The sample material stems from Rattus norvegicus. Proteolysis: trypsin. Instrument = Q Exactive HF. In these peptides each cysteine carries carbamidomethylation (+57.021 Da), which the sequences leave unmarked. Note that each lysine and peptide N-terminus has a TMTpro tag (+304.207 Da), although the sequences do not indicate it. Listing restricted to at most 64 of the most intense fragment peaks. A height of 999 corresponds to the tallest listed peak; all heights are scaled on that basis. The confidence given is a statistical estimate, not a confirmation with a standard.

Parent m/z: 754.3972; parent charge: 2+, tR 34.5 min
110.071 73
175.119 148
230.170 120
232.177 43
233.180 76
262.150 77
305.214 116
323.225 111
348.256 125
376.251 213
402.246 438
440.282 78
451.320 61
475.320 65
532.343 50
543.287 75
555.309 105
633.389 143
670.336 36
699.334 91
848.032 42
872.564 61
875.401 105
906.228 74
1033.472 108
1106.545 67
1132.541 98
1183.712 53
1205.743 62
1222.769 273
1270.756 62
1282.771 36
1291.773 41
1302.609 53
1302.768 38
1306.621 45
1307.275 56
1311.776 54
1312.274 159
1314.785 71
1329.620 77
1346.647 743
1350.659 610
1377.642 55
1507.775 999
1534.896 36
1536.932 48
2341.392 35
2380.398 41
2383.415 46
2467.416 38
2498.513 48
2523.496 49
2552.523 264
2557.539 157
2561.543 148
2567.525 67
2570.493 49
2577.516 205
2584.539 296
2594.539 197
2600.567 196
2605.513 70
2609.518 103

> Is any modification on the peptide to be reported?
Yes, record deamidation on N8.

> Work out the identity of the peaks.
175.119 = y1 | 402.246 = y4 | 875.401 = y8 | 1033.472 = y10 | 1132.541 = y11 | 376.251 = b1 | 475.320 = b2 | 532.343 = b3 | 633.389 = b4 | 1106.545 = b8 | 348.256 = a1 | 1507.775 = prec | 305.214 = cleaved tag

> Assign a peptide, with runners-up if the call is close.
{"AVGTPCTN[+0.9840]GAVR": 0.99}

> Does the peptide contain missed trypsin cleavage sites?
Missed sites: 0.

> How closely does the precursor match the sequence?
Calculated m/z 754.3965 implies an error of +0.9 ppm.

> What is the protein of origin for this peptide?
5-hydroxytryptamine receptor 1A (Htr1a, P19327), residues 271 to 282.

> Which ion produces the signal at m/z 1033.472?
That peak, m/z 1033.472, is y10: the last 10 residues (GTPCTNGAVR), charge 1+.